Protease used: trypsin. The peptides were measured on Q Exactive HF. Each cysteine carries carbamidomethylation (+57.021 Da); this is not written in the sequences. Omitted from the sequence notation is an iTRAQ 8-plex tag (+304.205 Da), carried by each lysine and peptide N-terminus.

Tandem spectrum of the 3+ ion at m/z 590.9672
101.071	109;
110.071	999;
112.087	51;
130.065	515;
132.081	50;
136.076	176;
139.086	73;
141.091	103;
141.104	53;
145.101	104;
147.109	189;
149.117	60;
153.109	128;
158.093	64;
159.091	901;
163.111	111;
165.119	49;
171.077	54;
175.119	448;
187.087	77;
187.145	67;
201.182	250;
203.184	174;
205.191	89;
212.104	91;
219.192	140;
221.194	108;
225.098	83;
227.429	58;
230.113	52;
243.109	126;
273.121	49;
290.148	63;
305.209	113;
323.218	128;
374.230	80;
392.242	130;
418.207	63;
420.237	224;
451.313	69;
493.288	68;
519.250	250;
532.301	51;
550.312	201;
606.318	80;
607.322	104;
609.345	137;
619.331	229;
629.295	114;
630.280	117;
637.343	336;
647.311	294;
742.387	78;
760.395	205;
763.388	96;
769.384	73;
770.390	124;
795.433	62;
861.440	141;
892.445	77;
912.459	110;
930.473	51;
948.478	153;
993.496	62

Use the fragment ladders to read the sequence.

The precursor's neutral mass is 1769.880 Da, given m/z 590.9672 and charge 3+.

From the C-terminus, the y series, with water plus one proton (19.018) as its origin:
y1 175.119: +156.101 = R
y2 290.148: +115.029 = D
y3 418.207: +128.059 = Q
y4 519.250: +101.043 = T
y5 647.311: +128.061 = Q
y6 760.395: +113.084 = L/I
y7 861.440: +101.045 = T
y8 948.478: +87.038 = S
Subtract the last y ion from the whole peptide (MH+): 822.41 = an unread stretch

In the b series, reading runs from the N-terminus and begins at a proton (1.007):
b1 392.242: +391.235 = S with the terminal +304.21
b2 493.288: +101.046 = T
b3 550.312: +57.024 = G
b4 637.343: +87.031 = S

b 637.343 plus y 948.478 differs from the neutral mass plus two protons by 186.07 = W

Matched peptide: STGSWSTLQTQDR. Calculated mass: 1769.885 Da. The masses do not tell L from I, so that choice is not read from the ladders.

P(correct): 0.99
Identified fragments: imm(Q) (101.071), imm(R-NH3) (112.087), y1-NH3 (158.093), imm(W) (159.091), y1 (175.119), int(QT-H2O) (212.104), int(QT) (230.113), y2-NH3 (273.121), y2 (290.148), b1 (392.242), y3 (418.207), b2 (493.288), y4 (519.250), b3-H2O (532.301), b3 (550.312), b4-H2O (619.331), y5-H2O (629.295), y5-NH3 (630.280), b4 (637.343), y5 (647.311), y6-H2O (742.387), y6 (760.395), y7 (861.440), b6-H2O (892.445), y8-H2O (930.473), y8 (948.478), b7-H2O (993.496)